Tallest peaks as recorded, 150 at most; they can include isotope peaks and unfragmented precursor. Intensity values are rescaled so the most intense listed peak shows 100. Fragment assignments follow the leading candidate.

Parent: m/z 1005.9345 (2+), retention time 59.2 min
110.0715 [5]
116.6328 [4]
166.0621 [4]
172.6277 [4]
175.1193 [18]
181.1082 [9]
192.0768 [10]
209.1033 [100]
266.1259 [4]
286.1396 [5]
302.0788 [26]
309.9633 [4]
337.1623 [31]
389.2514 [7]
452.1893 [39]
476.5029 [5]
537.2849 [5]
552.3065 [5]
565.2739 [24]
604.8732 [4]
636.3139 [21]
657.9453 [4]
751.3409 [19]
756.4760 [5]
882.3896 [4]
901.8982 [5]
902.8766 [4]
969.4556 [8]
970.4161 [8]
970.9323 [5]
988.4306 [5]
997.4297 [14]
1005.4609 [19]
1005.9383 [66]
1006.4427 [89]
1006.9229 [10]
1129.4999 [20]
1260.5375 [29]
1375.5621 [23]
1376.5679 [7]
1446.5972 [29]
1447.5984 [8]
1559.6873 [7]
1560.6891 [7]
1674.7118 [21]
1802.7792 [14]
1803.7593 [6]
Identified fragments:
175.1193,y(1) +R
389.2514,y(3) +TL
552.3065,y(4) +Y
969.4556,y(8)
1129.4999,y(9) +C(+57.02)
1260.5375,y(10) +M
1375.5621,y(11) +D
1446.5972,y(12) +A
1559.6873,y(13) +L
1674.7118,y(14) +D
1802.7792,y(15) +Q
901.8982,y(15)++
970.4161,y(16)++ +H
209.1033,b(2) +AH
337.1623,b(3) +Q
452.1893,b(4) +D
565.2739,b(5) +L
636.3139,b(6) +A
751.3409,b(7) +D
882.3896,b(8) +M
181.1082,a(2)
997.4297,parent-NH3++
1005.9383,parent++
266.1259,int HQ
110.0715,imm. H
1006.4427,parent++ iso1
1376.5679,y(11) iso1
1447.5984,y(12) iso1
1560.6891,y(13) iso1
Plausible peptides:
1. AHQDLADMC(+57.02)SSNEYTLR, 99%
Modifications: carbamidomethylation on C9; Explained intensity: 83%; Cleavages seen: 12 of 16; Measured neutral mass: 2009.854 Da; Residues whose order the peaks leave open: S10-E13, T15-L16

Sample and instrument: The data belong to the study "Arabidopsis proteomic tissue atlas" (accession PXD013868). This sample is of Arabidopsis thaliana origin. Proteins were proteolysed with trypsin. Data were collected with HCD fragmentation on Q Exactive HF.